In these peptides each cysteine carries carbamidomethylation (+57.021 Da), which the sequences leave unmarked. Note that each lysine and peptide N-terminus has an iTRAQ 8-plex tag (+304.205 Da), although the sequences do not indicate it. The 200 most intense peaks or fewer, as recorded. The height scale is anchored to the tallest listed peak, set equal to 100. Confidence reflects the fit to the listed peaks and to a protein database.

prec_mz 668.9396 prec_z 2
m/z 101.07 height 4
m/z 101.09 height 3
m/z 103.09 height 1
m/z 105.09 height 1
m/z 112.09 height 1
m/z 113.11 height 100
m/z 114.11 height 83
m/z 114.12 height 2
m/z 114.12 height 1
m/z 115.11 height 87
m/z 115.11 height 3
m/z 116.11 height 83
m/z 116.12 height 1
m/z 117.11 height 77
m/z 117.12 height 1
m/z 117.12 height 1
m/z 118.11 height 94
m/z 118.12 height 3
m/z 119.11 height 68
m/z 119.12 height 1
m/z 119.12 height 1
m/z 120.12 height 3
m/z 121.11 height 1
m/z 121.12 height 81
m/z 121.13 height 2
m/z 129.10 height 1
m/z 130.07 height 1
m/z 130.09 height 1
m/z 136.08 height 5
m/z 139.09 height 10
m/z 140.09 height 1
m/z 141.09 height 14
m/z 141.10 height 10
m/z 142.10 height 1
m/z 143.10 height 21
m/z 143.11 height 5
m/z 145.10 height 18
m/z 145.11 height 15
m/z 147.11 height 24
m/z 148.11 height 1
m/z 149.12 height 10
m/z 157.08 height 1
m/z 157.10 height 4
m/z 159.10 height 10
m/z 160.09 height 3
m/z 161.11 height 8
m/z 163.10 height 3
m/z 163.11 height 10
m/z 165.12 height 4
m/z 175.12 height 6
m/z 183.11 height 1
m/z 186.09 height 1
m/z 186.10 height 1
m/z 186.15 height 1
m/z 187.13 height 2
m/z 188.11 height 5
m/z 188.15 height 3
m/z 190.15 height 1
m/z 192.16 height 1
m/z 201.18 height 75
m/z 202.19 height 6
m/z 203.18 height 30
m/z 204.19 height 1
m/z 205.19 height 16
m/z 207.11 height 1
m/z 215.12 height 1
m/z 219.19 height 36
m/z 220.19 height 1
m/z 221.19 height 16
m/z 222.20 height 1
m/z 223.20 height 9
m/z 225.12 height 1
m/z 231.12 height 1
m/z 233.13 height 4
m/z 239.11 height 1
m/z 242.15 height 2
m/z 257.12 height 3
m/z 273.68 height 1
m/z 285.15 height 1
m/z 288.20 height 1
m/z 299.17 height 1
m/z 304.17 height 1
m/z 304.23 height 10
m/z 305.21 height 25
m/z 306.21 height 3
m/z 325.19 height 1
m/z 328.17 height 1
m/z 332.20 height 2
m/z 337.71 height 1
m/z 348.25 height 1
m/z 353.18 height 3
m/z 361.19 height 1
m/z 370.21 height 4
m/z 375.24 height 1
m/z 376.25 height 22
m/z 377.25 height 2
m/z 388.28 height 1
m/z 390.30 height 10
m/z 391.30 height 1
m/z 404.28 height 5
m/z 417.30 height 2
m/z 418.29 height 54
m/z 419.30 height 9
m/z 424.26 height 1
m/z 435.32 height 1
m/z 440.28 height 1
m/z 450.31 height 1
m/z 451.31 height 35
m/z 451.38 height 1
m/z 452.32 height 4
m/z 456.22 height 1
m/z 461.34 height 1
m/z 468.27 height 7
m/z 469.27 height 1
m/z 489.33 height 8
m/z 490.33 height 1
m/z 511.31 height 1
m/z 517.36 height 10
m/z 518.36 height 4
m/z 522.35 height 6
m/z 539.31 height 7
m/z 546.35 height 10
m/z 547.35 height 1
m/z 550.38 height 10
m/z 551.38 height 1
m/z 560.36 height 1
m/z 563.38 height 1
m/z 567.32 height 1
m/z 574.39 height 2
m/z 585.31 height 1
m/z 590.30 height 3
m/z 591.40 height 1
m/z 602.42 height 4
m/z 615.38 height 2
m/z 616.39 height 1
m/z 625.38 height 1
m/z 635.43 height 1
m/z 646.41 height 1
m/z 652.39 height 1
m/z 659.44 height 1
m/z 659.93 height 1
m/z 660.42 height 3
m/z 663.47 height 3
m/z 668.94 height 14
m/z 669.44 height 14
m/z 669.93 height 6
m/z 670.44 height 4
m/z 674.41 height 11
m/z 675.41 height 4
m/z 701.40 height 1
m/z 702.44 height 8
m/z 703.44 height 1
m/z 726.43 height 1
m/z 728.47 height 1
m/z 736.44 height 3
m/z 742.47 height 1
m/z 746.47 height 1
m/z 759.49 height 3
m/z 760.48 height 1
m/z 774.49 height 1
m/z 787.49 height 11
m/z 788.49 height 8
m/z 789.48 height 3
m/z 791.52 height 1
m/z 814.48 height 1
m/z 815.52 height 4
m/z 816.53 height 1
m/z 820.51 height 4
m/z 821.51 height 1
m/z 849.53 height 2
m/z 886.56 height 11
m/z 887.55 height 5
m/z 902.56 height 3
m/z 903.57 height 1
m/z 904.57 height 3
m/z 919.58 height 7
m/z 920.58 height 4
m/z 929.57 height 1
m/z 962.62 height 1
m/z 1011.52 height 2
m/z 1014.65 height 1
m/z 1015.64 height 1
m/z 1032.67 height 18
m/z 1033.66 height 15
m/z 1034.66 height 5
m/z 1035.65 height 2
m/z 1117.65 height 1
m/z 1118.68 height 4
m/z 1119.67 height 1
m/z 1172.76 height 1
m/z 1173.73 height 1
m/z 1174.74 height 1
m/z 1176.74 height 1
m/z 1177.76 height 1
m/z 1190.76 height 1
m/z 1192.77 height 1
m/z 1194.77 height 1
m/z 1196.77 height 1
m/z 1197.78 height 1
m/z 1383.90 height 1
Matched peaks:
- tag reporter, 113.11
- tag reporter, 118.11
- tag reporter, 115.11
- tag reporter, 116.11
- tag reporter, 114.11
- tag reporter, 121.12
- tag reporter, 117.11
- tag reporter, 119.11
- b1, 418.29
- y1, 451.31
- whole tag, 305.21
- parent^2+, 668.94
- parent^2+ isotope, 669.44
- b6, 886.56
- a1, 390.30
- b2, 517.36
- b1 isotope, 419.30
- b4, 702.44
- y6, 919.58
- parent^2+ 2nd isotope, 669.93
- y2, 522.35
- int. GQIA, 370.21
- y1 isotope, 452.32
- y5, 820.51
- imm. Q, 101.07
- b5, 815.52
- b2 isotope, 518.36
- parent^2+ 3rd isotope, 670.44
- tag reporter, 120.12
- tag reporter, 115.11
- y6-17, 902.56
- tag reporter, 118.12
- whole tag isotope, 306.21
- parent-17^2+, 660.42
- b3, 574.39
- tag reporter, 114.12
- a1 isotope, 391.30
- tag reporter, 114.12
- y5 isotope, 821.51
- b4 isotope, 703.44
- tag reporter, 117.12
- tag reporter, 116.12
- y6-17 isotope, 903.57
- tag reporter, 119.12
- tag reporter, 121.11
- y3, 635.43
- int. VGQ, 285.15
- y4-17, 746.47
Peptide call: LVGQIAK
How sure: leaning
Other contenders: LVGQLAK [doubtful]

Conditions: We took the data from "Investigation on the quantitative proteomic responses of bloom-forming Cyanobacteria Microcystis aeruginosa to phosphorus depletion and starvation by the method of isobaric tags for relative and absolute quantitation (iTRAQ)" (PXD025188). Derived from Microcystis aeruginosa. Cells ground in liquid nitrogen, TCA/acetone precipitation, SDT lysis, FASP trypsin digestion, 8-plex iTRAQ labelling, pooled, SCX fractionation into 15 fractions, C18 nanoLC-MS/MS (60 min) on Q Exactive, positive mode, top-10 HCD. Sample conditions: strain: FACHB-905; material: cells; medium: BG-11 with varied phosphorus; time: 7 days; mixed conditions: phosphorus 5.4 mg/L (2 replicates), 0.054 mg/L (3 replicates), 0 mg/L (3 replicates); fraction: SCX fraction 7. The digestion used trypsin. Acquisition details: instrument Q Exactive HF, fragmentation HCD.